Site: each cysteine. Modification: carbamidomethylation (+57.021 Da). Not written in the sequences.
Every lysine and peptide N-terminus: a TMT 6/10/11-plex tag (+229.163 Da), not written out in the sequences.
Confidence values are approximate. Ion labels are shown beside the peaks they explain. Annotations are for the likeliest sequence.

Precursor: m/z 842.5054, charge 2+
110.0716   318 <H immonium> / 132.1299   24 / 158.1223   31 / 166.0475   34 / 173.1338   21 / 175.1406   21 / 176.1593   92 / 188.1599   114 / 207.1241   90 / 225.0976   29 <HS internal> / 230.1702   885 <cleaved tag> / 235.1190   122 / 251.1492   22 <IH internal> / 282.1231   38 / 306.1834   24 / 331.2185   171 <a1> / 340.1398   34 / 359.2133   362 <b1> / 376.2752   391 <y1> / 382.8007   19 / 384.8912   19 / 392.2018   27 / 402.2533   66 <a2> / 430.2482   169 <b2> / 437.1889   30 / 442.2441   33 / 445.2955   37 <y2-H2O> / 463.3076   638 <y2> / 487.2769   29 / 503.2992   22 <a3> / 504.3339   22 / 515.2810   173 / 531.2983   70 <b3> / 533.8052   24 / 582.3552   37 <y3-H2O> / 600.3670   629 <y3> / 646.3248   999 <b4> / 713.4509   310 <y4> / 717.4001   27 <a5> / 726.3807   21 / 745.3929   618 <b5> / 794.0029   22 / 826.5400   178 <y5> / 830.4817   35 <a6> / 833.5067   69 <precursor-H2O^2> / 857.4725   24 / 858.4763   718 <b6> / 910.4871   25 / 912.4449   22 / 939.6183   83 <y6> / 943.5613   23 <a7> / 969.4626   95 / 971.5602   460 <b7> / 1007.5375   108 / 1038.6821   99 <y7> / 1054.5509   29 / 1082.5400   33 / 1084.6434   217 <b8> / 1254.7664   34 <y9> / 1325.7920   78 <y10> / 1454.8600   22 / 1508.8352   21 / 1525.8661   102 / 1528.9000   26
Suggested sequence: EATDVIIIHSK (0.99)
PTMs: only the fixed ones
Formula: C70[13C]8H132N16[15N]2O22
Species: Homo sapiens
Measured neutral mass: 1682.996 Da
Stretches of unproven order: none

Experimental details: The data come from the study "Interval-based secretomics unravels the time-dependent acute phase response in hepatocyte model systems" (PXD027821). This one is from Homo sapiens. Digestion: trypsin. The data come from Q Exactive.